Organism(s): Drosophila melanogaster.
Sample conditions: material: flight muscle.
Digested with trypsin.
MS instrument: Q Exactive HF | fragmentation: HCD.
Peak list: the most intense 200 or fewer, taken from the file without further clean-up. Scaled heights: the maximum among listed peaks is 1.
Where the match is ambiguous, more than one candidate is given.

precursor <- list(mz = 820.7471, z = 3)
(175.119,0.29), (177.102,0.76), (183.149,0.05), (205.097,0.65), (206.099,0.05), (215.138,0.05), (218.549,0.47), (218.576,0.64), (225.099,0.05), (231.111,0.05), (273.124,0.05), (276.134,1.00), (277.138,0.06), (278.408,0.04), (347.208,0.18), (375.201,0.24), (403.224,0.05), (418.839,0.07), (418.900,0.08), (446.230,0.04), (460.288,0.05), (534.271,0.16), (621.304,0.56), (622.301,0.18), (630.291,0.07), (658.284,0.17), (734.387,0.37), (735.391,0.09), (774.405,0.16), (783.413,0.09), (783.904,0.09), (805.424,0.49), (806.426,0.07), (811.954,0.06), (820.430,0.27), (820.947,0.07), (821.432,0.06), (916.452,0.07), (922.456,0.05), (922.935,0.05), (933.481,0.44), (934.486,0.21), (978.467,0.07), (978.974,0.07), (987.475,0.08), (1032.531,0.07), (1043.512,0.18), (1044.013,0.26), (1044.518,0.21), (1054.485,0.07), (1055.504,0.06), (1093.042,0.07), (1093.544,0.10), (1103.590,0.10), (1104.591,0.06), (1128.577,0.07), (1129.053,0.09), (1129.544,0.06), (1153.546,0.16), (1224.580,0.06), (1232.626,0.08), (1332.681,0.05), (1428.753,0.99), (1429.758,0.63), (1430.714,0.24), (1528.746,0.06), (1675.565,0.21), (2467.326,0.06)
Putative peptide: GFAVIEYDHPVEAVQAISMLDR (prob. 99%)
Formula: C110H170N28O34S | Backbone bonds with an ion: 15 of 21 | From protein: FI21236p1 (rump, Q9VHC7) | Taxon: Drosophila melanogaster
Marked peaks:
| m/z | ion |
|---|---|
| 175.119 | y1 |
| 177.102 | a2 |
| 205.097 | b2 |
| 206.099 | b2 isotope |
| 273.124 | y2-NH3 |
| 276.134 | b3 |
| 277.138 | b3 isotope |
| 347.208 | a4 |
| 375.201 | b4 |
| 403.224 | y3 |
| 534.271 | y4 |
| 621.304 | y5 |
| 734.387 | y6 |
| 735.391 | y6 isotope |
| 774.405 | y14-H2O++ |
| 783.413 | y14++ |
| 805.424 | y7 |
| 806.426 | y7 isotope |
| 916.452 | y8-NH3 |
| 922.456 | y16++ |
| 933.481 | y8 |
| 934.486 | y8 isotope |
| 978.467 | y17-NH3++ |
| 978.974 | y17-NH3++ isotope |
| 1043.512 | y18++ |
| 1044.013 | y18++ isotope |
| 1044.518 | y18++ 2nd isotope |
| 1093.042 | y19++ |
| 1093.544 | y19++ isotope |
| 1103.590 | y10 |
| 1104.591 | y10 isotope |
| 1128.577 | y20++ |
| 1232.626 | y11 |
| 1428.753 | y13 |
| 1429.758 | y13 isotope |